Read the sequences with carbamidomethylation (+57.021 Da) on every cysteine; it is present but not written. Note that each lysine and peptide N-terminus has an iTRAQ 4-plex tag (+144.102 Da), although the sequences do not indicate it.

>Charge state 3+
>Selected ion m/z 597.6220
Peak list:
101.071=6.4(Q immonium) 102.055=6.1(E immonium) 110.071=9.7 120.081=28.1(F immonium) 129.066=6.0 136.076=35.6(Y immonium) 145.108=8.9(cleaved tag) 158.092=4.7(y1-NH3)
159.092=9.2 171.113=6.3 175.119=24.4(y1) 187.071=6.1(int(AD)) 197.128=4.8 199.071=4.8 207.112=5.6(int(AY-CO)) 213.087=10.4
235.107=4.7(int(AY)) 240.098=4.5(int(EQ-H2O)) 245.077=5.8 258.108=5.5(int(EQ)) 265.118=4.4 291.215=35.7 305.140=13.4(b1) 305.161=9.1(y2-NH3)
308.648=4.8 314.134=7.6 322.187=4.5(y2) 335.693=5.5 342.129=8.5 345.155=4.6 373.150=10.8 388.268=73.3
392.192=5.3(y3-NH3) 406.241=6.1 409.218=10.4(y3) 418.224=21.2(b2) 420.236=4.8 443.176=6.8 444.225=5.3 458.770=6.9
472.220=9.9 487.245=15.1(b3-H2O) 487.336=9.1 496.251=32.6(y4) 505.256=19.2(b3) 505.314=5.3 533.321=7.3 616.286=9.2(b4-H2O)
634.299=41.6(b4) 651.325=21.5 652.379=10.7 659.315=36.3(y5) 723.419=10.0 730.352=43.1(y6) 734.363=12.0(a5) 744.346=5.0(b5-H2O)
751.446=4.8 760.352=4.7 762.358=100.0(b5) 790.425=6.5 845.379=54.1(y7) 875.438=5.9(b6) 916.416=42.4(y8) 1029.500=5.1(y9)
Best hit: CLSEQIADAYSSFR
Assignment confidence: 99%
PTMs: only the fixed ones; Calculated monoisotopic mass: 1789.8427 Da; Error: +0.8 ppm; Bond coverage: 13 of 13; Measured neutral mass: 1789.844 Da

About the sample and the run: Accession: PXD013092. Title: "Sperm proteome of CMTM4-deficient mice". The sample was sourced from Mus musculus. Sample conditions: material: sperm; itraq mix: Cmtm4 knockout and wild type. Proteins were cut into peptides with trypsin. Instrument = Q Exactive.